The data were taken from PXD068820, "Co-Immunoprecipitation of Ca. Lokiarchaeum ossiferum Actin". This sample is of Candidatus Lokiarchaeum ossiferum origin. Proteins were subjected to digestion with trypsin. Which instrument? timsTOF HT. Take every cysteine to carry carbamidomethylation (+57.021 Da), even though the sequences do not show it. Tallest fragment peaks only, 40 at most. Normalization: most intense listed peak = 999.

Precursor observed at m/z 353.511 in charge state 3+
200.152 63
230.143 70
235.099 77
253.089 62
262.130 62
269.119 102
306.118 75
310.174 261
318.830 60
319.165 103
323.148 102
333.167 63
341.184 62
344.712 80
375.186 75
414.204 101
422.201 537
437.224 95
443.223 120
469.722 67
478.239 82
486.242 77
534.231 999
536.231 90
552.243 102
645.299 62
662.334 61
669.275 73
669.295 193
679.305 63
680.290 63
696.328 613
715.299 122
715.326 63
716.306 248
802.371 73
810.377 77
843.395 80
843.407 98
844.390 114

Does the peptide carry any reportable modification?
Negative.

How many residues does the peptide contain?
8 residues in total.

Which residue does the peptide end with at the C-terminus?
The residue is lysine (K).

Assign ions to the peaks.
310.174,y(2)
375.186,b(6)²⁺
422.201,y(6)²⁺
486.242,y(7)²⁺
534.231,int FDRD
679.305,y(5)-NH3
696.328,y(5)
843.395,y(6)

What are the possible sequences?
SKFDRDYK - 0.95